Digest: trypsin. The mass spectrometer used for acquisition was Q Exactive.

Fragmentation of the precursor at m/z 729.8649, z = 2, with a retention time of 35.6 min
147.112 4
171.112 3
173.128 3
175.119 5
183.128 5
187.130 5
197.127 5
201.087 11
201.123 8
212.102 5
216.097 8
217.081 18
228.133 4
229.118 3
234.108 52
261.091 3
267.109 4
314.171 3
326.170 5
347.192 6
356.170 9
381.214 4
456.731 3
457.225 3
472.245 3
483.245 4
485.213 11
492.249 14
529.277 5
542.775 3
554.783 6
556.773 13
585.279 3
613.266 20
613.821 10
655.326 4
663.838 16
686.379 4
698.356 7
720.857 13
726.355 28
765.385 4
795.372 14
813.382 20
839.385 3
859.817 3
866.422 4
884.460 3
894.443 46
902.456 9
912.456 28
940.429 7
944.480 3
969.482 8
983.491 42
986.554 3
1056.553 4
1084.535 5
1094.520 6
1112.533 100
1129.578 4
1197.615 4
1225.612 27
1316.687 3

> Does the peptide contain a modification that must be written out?
No reportable modification.

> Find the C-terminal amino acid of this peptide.
N, that is, asparagine.

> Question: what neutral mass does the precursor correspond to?
The calculation (m/z − 1.00728) × 2 returns 1457.715 Da.

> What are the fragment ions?
m/z 171.112: internal VA
m/z 173.128: internal LS-CO
m/z 201.087: internal AE
m/z 201.123: internal LS
m/z 216.097: y2-H2O+
m/z 217.081: y2-NH3+
m/z 234.108: y2+
m/z 267.109: internal HE
m/z 314.171: internal AEI
m/z 347.192: y3+
m/z 356.170: b3+
m/z 456.731: b8++
m/z 483.245: b9-H2O++
m/z 485.213: b4+
m/z 492.249: b9++
m/z 556.773: b10++
m/z 585.279: a5+
m/z 613.266: b5+
m/z 655.326: b12-NH3++
m/z 663.838: b12++
m/z 698.356: a6+
m/z 720.857: parent-H2O++
m/z 726.355: b6+
m/z 795.372: b7-H2O+
m/z 813.382: b7+
m/z 884.460: a8+
m/z 894.443: b8-H2O+
m/z 912.456: b8+
m/z 983.491: b9+
m/z 1084.535: a10+
m/z 1094.520: b10-H2O+
m/z 1112.533: b10+
m/z 1197.615: a11+
m/z 1225.612: b11+

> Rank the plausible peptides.
AFHEQLSVAEITN, probability 99%

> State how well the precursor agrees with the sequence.
Against the calculated m/z of 729.8648, the error is +0.1 ppm.

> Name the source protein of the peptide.
Tubulin alpha-2 chain (TUBA2, B9DGT7), residues 281 to 293 (shared; other genes: 4).

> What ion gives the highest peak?
At m/z 1112.533: b10+, corresponding to the first 10 residues (AFHEQLSVAE), charge 1+.